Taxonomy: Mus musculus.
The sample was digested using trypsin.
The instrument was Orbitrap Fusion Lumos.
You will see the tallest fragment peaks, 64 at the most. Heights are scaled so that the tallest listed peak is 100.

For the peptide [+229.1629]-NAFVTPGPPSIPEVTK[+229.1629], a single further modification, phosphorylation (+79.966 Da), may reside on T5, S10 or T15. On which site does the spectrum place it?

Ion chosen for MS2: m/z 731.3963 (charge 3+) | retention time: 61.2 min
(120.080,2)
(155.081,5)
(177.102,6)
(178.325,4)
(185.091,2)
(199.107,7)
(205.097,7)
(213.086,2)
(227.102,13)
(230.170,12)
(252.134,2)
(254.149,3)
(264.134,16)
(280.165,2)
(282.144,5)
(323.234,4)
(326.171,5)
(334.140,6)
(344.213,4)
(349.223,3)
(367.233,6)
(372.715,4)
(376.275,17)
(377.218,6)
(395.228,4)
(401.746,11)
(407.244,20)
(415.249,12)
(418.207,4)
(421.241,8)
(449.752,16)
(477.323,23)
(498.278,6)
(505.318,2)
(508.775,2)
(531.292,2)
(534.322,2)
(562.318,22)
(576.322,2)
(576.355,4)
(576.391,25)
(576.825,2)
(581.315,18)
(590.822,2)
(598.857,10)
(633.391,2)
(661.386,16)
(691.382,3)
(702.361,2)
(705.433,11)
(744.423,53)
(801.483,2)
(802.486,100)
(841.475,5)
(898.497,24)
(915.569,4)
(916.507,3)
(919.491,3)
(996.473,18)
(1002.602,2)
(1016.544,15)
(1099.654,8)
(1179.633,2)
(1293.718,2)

Supporting ion data: y9++ at 598.857, b7 at 996.473 and y8 at 1099.654. Fit: T5, not S10. The assignment to T5 agrees with y2 at 477.323, y3 at 576.391 and y5 at 802.486, while the assignment to T15 does not. The modified site is T5, giving [+229.1629]-NAFVT[+79.9663]PGPPSIPEVTK[+229.1629].

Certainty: 99%
Labelled peaks: 802.486 -> y5; 744.423 -> b5-H3PO4; 576.391 -> y3; 898.497 -> b7-H3PO4; 477.323 -> y2; 562.318 -> b3; 996.473 -> b7; 376.275 -> y1; 661.386 -> b4; 264.134 -> int PPS-H2O; 227.102 -> int PE; 415.249 -> b2; 230.170 -> whole tag; 401.746 -> y5++; 705.433 -> y4; 598.857 -> y9++; 1099.654 -> y8; 199.107 -> int PE-CO; 841.475 -> b6-H3PO4; 282.144 -> int PPS; 326.171 -> int PEV; 155.081 -> int PG; 915.569 -> y6; 344.213 -> b1; 395.228 -> int PPSI; 633.391 -> a4; 1179.633 -> b10-H3PO4; 534.322 -> a3; 252.134 -> int PGP; 120.080 -> imm F; 1002.602 -> y7; 185.091 -> int PS